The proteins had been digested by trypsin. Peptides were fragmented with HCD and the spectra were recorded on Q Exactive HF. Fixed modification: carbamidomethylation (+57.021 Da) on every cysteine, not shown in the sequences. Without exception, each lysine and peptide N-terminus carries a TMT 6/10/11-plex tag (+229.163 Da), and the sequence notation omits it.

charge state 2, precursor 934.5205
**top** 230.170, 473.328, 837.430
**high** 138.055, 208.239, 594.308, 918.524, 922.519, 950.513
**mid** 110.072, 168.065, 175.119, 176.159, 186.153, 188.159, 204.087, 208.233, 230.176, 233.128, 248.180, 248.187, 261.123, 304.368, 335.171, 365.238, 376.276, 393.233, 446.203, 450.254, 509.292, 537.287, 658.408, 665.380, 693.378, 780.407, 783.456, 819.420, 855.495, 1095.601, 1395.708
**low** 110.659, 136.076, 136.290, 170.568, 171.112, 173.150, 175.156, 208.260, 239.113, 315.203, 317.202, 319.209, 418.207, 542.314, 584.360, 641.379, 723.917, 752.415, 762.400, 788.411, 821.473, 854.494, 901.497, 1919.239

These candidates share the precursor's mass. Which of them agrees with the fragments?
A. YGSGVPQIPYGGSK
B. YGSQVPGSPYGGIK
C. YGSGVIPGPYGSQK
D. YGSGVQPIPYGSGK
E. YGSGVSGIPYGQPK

E
Matched b and y ion counts: 6 for A, 4 for B, 6 for C, 6 for D and 14 for E.

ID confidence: 0.99
Identified fragments: 473.328 -> y2; 230.170 -> cleaved tag; 837.430 -> b7; 918.524 -> y6; 922.519 -> a8; 950.513 -> b8; 594.308 -> b4; 780.407 -> b6; 376.276 -> y1; 658.408 -> y4; 665.380 -> a5; 693.378 -> b5; 393.233 -> b1; 819.420 -> b7-H2O; 537.287 -> b3; 509.292 -> a3; 450.254 -> b2; 446.203 -> int(PYGQ); 233.128 -> int(PY-CO); 365.238 -> a1; 261.123 -> int(PY); 1395.708 -> b12; 752.415 -> a6; 136.076 -> Imm-Y; 762.400 -> b6-H2O; 901.497 -> y6-NH3; 821.473 -> y5; 641.379 -> y4-NH3; 584.360 -> y3-NH3; 171.112 -> int(GI)